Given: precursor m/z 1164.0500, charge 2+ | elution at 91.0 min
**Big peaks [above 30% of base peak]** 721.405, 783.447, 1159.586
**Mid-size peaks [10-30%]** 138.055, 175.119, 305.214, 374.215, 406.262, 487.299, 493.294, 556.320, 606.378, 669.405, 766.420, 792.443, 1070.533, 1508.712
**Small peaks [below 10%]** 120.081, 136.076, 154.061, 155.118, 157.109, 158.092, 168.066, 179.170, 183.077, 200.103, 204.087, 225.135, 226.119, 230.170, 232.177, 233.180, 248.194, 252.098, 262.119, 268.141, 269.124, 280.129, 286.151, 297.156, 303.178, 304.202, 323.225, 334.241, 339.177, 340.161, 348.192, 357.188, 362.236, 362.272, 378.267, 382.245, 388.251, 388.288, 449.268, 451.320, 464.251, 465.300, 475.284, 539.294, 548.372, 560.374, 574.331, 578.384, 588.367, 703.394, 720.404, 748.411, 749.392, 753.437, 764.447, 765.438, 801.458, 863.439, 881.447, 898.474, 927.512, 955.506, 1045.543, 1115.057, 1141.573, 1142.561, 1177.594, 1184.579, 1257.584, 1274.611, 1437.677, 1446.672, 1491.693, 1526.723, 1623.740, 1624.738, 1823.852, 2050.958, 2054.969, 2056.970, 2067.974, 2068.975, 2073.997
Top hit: (tmtpro)-TSIDAYDNFDNIS(ph)LAQR
Assignment confidence: 0.99
Elemental formula: C91[13C]7H153N24[15N]2O37P
Calculated monoisotopic mass: 2326.0803 Da
Mass error: +2.2 ppm
Matched intensity: 72%
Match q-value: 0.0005
Residues whose order the peaks leave open: F9-D10, N11-S13
Annotation: Imm-F 120.081; Imm-Y 136.076; y1-18 157.109; y1-17 158.092; y1 175.119; internal AQ 200.103; internal NF 262.119; y2-17 286.151; y2 303.178; whole tag 305.214; y3-17 357.188; y3 374.215; a1 378.267; b1 406.262; a2 465.300; b2-18 475.284; y4 487.299; b2 493.294; y5-98 556.320; a3 578.384; b3-18 588.367; b3 606.378; y6-98 669.405; b4-18 703.394; b4 721.405; a5 764.447; y7-98 783.447; b5 792.443; y8-98 898.474; a6 927.512; b6 955.506; y9-98 1045.543; b7 1070.533; precursor-98^2+ 1115.057; y10-98 1159.586; b8 1184.579; y11-98 1274.611; y12-98 1437.677; b10 1446.672; y13-98 1508.712; y14-98 1623.740; y14-98 M+1 1624.738; y16-98 1823.852

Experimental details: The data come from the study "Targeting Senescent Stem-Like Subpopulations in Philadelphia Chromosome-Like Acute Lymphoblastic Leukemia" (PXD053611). Origin (species): Mus musculus. Conditions of this sample: run type: fraction series; material: leukemia cells from xenograft; health: CRLF2-rearranged Ph-like B-cell acute lymphoblastic leukemia; treatment: ruxolitinib in vivo; extract: TiO2 phosphopeptide enrichment; mixed channels: ruxolitinib 0, 3, 7, 28, 56 days in two xenograft models; fraction: 18. Peptides were generated by digestion with trypsin. Peptides were fragmented with HCD and the spectra were recorded on Q Exactive HF.